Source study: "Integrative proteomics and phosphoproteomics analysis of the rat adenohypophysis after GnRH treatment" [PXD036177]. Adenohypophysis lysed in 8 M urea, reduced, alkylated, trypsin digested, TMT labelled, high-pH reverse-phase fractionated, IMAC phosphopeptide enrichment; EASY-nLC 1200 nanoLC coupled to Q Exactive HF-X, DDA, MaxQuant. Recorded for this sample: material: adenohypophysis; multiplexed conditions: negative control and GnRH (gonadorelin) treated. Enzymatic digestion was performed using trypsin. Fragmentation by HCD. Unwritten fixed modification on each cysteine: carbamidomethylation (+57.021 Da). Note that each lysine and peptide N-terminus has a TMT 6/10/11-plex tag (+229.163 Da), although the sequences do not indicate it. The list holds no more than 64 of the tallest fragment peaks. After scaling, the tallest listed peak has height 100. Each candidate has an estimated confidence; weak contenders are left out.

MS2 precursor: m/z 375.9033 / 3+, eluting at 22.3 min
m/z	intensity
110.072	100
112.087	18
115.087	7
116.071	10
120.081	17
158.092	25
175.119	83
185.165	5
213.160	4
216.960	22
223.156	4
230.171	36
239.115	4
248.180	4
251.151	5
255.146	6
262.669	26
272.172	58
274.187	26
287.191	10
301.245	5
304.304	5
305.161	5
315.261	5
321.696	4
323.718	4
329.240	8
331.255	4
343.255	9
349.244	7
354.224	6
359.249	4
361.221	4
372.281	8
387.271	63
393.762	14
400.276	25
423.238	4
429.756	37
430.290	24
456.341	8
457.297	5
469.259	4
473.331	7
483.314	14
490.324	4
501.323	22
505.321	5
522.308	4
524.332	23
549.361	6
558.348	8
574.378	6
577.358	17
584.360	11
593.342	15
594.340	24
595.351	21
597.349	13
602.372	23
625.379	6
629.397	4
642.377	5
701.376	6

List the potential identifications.
GLTTHLVR (prob. 0.99)

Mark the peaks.
175.12 -> y1, 274.19 -> y2, 387.27 -> y3, 524.33 -> y4, 262.67 -> y4++, 625.38 -> y5, 287.19 -> b1, 400.28 -> b2, 501.32 -> b3, 602.37 -> b4, 158.09 -> y1-NH3, 483.31 -> b3-H2O, 584.36 -> b4-H2O, 372.28 -> a2, 473.33 -> a3, 574.38 -> a4, 185.17 -> internal-LV-CO, 213.16 -> internal-LV, 223.16 -> internal-HL-CO, 239.12 -> internal-TH, 251.15 -> internal-HL, 110.07 -> immonium H, 112.09 -> immonium R-NH3, 230.17 -> intact tag

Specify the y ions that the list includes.
y1, y2, y3, y4 and y5.

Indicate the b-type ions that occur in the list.
b1, b2, b3 and b4.